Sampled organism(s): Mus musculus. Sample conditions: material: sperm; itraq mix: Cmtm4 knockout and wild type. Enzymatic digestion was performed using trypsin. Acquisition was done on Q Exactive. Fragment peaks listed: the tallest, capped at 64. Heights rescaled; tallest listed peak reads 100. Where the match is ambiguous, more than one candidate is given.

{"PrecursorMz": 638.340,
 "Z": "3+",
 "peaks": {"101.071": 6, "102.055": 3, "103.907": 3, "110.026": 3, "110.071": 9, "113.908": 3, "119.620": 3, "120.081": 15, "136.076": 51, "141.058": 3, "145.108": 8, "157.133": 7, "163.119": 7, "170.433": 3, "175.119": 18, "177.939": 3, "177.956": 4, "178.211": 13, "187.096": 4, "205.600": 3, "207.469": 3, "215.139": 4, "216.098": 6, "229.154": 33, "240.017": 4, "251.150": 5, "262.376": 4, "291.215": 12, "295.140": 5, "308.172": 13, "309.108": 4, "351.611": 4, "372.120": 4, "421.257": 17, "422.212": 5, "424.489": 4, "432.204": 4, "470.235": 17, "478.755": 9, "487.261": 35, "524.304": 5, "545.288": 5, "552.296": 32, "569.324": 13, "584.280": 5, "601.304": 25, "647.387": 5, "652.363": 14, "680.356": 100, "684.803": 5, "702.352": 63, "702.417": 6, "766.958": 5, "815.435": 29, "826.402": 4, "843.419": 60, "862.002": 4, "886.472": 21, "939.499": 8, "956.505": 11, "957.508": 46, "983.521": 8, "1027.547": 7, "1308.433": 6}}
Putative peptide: (itraq4)-YIMQYIAAITNPSQR
Confidence: very strong
Other contenders: none close
Calculated mass: 1911.9999 Da
Matched intensity: 71%
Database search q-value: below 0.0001
Protein match: Unconventional myosin-Id (Myo1d, Q5SYD0)
Location: 114-128
Organism: Mus musculus
Measured neutral mass: 1911.998 Da
Order not fixed by the main ion series: P12-Q14
Explained peaks: y1 (175.119); y4 (487.261); y5 (601.304); y6 (702.352); y7 (815.435); y8 (886.472); y9 (957.508); b1 (308.172); b2 (421.257); b3 (552.296); b4 (680.356); b5 (843.419); b6 (956.505); b7 (1027.547); y3-NH3++ (187.096); y4-NH3 (470.235); y5-NH3 (584.280); y9-H2O (939.499); a3 (524.304); a4 (652.363); internal-IT (215.139); internal-TN (216.098); immonium Q (101.071); immonium Y (136.076); cleaved tag (145.108)